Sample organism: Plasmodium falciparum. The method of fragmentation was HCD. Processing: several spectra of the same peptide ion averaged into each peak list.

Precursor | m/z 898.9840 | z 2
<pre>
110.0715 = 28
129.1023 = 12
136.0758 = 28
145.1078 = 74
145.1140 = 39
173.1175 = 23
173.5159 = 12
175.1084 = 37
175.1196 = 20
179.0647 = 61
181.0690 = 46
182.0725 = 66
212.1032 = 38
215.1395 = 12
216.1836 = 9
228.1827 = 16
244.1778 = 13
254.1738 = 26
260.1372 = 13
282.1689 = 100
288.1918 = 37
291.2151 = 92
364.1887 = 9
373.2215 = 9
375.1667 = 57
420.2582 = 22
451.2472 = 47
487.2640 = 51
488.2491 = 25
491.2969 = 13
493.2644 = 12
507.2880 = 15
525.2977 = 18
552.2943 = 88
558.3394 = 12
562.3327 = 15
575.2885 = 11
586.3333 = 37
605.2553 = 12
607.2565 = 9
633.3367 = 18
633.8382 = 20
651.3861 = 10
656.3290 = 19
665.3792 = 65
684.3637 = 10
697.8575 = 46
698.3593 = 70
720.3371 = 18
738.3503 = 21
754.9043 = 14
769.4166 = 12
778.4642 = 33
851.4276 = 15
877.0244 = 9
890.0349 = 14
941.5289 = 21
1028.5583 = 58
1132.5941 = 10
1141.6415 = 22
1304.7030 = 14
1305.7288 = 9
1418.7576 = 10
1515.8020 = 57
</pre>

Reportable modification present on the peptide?
Yes, this peptide carries an iTRAQ 4-plex tag on the N-terminus, carbamidomethylation on C11 and an iTRAQ 4-plex tag on K12.

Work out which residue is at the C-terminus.
K, that is, lysine.

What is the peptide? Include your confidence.
1) [iTRAQ4plex]-HPNYISYIITC[Carbamidomethyl]K[iTRAQ4plex] (prob. 0.99)

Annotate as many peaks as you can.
{"immonium H": 110.0715, "immonium Y": 136.0758, "tag ion": 145.1078, "int PN": 212.1032, "int IT": 215.1395, "a1": 254.1738, "b1": 282.1689, "y1": 291.2151, "int YIS": 364.1887, "int PNY": 375.1667, "y2": 451.2472, "int PNYI": 488.2491, "b3": 493.2644, "y3": 552.2943, "int PNYIS": 575.2885, "b4": 656.3290, "y4": 665.3792, "int PNYISY": 738.3503, "b5": 769.4166, "y5": 778.4642, "y6": 941.5289, "y7": 1028.5583, "b8": 1132.5941, "y8": 1141.6415, "y9": 1304.7030, "y10": 1418.7576, "y11": 1515.8020}

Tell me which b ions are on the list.
b1, b3, b4, b5 and b8.

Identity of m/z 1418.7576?
The identity of the m/z 1418.7576 peak is y10: the last 10 residues (NYISYIITCK), charge 1+.

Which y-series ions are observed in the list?
y1, y2, y3, y4, y5, y6, y7, y8, y9, y10 and y11.